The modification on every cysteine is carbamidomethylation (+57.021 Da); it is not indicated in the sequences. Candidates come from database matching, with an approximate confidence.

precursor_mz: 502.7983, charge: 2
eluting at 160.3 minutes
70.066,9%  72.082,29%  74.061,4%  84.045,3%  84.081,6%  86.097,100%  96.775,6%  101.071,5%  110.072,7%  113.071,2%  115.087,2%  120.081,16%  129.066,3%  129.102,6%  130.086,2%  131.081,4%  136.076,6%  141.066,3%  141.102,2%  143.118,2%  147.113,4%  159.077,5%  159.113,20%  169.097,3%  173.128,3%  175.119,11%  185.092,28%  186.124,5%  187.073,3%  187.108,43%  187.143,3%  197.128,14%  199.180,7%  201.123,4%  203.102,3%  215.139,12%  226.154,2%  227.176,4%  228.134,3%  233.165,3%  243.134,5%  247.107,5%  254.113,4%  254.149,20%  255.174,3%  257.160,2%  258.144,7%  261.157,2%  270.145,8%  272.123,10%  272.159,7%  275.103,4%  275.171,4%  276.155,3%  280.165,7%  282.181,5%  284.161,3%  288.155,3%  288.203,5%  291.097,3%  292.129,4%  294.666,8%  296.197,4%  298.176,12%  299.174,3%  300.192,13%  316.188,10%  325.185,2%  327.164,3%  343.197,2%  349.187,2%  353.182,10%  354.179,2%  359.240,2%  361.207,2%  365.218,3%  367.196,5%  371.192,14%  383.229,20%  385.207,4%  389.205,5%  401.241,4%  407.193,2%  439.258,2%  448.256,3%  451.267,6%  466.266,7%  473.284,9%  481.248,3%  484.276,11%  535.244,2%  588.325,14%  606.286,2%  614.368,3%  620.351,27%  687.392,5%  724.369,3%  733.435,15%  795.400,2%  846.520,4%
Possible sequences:
#1 GTLLFNALR (prob. 99%)
Molecular formula: C46H77N13O12 | Calculated monoisotopic mass: 1003.5815 Da | Mass error: +0.6 ppm | Explained intensity: 30% | Bond coverage: 7 of 8 | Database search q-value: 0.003 | Measured neutral mass: 1003.582 Da | Stretches of unproven order: G1-T2
Assignments: 74.061: imm T | 86.097: imm L/I | 120.081: imm F | 131.081: a2 | 141.066: b2-H2O | 159.077: b2 | 175.119: y1 | 254.149: b3-H2O | 272.159: b3 | 288.203: y2 | 359.240: y3 | 473.284: y4 | 620.351: y5 | 733.435: y6 | 846.520: y7

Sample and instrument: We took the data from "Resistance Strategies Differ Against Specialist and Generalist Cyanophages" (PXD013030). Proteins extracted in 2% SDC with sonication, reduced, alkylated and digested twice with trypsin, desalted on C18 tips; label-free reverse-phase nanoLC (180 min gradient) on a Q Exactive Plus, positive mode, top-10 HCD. Cleavage enzyme: trypsin. MS2 fragmentation method: HCD.